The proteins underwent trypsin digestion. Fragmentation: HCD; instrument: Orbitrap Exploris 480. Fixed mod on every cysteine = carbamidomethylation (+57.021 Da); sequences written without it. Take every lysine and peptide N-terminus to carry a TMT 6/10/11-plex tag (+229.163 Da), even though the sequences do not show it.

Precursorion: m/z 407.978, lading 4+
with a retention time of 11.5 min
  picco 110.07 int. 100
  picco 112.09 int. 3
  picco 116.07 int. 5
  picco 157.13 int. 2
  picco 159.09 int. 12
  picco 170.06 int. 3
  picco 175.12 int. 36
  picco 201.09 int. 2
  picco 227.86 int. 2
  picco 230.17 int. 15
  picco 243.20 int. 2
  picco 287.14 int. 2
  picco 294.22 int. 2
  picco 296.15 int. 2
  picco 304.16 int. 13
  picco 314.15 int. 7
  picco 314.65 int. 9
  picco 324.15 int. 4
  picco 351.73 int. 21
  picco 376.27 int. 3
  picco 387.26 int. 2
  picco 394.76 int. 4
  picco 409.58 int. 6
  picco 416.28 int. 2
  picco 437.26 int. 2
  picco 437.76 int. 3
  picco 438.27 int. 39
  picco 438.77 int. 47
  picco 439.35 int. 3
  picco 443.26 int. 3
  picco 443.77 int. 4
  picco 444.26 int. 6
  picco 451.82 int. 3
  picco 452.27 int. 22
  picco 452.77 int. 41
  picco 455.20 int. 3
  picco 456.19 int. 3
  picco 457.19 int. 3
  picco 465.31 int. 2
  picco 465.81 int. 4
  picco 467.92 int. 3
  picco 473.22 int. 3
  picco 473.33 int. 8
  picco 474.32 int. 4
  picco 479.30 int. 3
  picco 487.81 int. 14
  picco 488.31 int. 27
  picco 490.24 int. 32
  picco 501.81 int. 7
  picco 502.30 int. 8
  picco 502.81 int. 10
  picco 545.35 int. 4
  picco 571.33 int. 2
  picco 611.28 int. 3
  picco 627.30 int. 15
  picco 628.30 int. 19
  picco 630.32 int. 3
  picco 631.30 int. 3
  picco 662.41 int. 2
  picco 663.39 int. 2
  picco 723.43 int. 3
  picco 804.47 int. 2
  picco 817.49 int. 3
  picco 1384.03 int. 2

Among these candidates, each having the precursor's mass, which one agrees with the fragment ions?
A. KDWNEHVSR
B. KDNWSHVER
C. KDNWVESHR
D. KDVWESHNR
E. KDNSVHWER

E. Matched fragment ions of the b and y series: 3 for A, 4 for B, 3 for C, 3 for D and 9 for E.

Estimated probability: 0.99
Explained peaks: 110.07 immonium H, 112.09 immonium R-NH3, 159.09 immonium W, 175.12 y1, 230.17 whole tag, 287.14 y2-NH3, 294.22 b1 2+, 296.15 internal HW-CO, 304.16 y2, 314.15 y4 2+, 324.15 internal HW, 351.73 b2 2+, 443.26 b4-H2O 2+, 452.27 b4 2+, 473.22 y3-NH3, 490.24 y3, 501.81 b5 2+, 627.30 y4